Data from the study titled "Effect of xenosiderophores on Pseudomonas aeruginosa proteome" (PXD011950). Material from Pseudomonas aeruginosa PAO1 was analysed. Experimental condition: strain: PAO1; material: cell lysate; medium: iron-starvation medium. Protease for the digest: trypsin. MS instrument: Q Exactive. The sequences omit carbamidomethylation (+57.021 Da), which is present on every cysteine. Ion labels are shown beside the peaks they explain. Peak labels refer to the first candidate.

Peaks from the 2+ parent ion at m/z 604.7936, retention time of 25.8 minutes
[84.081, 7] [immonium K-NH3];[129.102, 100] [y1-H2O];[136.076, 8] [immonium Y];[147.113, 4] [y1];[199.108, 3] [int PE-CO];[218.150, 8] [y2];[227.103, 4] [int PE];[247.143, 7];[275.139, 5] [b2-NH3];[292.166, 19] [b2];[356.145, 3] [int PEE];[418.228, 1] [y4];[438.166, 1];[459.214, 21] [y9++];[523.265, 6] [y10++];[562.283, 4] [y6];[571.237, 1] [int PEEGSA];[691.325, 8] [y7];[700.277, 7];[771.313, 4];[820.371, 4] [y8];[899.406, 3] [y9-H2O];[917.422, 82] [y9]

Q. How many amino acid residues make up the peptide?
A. The peptide has 11 residues.

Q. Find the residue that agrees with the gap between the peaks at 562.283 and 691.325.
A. gap=129.042; residue=glutamate (E); residue mass=129.043

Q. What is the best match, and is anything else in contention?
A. YKPEEGSAEAK (0.99)

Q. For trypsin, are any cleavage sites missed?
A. None.

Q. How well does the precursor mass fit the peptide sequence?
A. Against the calculated m/z of 604.7933, the error is +0.5 ppm.

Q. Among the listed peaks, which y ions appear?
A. y1, y2, y4, y6, y7, y8, y9 and y10.

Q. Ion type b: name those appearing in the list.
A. b2.